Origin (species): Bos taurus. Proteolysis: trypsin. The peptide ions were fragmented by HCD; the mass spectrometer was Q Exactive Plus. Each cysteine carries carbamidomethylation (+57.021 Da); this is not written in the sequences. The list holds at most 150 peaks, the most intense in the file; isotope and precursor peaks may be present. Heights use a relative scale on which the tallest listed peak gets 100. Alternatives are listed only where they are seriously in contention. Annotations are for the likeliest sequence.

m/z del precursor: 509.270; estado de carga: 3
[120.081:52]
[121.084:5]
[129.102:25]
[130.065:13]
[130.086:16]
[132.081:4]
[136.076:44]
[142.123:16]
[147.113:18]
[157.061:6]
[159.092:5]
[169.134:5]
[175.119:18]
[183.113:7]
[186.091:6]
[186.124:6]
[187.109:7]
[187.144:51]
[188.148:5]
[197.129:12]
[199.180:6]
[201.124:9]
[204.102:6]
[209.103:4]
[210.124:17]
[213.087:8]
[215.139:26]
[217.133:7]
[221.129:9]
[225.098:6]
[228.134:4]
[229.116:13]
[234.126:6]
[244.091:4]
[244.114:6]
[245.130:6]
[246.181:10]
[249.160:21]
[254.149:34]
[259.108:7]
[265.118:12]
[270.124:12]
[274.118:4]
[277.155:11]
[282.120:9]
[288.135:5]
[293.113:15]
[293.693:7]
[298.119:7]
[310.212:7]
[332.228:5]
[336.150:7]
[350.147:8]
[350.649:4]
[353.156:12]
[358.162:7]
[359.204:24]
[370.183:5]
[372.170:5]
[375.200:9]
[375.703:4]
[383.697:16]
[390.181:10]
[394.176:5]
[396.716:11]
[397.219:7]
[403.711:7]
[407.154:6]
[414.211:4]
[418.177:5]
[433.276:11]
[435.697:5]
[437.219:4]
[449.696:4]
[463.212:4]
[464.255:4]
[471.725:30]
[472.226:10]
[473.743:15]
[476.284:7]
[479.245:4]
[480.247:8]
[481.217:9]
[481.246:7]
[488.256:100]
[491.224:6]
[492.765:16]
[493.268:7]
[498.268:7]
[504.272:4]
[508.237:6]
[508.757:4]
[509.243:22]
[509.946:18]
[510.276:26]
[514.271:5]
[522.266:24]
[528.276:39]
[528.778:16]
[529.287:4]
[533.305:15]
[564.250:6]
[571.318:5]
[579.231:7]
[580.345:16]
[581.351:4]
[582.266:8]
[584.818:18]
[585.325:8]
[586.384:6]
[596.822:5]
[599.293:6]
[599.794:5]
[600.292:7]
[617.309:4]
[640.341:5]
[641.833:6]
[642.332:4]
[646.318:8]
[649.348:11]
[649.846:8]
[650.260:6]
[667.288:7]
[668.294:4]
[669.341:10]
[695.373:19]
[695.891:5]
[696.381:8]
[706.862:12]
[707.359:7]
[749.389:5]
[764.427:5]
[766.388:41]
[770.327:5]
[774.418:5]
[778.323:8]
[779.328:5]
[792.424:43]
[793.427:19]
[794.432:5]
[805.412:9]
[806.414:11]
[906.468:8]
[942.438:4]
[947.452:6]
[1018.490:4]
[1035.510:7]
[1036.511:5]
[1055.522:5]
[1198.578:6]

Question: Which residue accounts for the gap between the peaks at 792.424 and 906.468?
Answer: Gap 114.044: asparagine (N), residue mass 114.043.

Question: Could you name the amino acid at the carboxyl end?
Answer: Lysine (K).

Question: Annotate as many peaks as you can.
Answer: 147.113: y1 +K, 332.228: y3 +GK, 433.276: y4 +T, 580.345: y5 +F, 695.373: y6 +N[Deamidated], 792.424: y7 +P, 396.716: y7²⁺, 906.468: y8 +N, 1035.510: y9 +E, 1198.578: y10 +Y, 706.862: y12²⁺ +TL, 215.139: b2 +IT, 129.102: y1-H2O, 130.086: y1-NH3, 774.418: y7-H2O, 1018.490: y9-NH3, 197.129: b2-H2O, 310.212: b3-H2O, 187.144: a2, 407.154: int YEN, 646.318: int PN[Deamidated]FTGK, 120.081: imm F, 136.076: imm Y, 121.084: imm F M+1, 188.148: a2 M+1, 397.219: y7²⁺ M+1, 581.351: y5 M+1, 696.381: y6 M+1, 707.359: y12²⁺ M+1, 793.427: y7 M+1, 794.432: y7 M+2, 1036.511: y9 M+1

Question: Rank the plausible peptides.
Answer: ITLYENPN[Deamidated]FTGKK [confident]

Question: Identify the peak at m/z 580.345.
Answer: The peak at m/z 580.345 belongs to y5, i.e. the last 5 residues (FTGKK), charge 1+.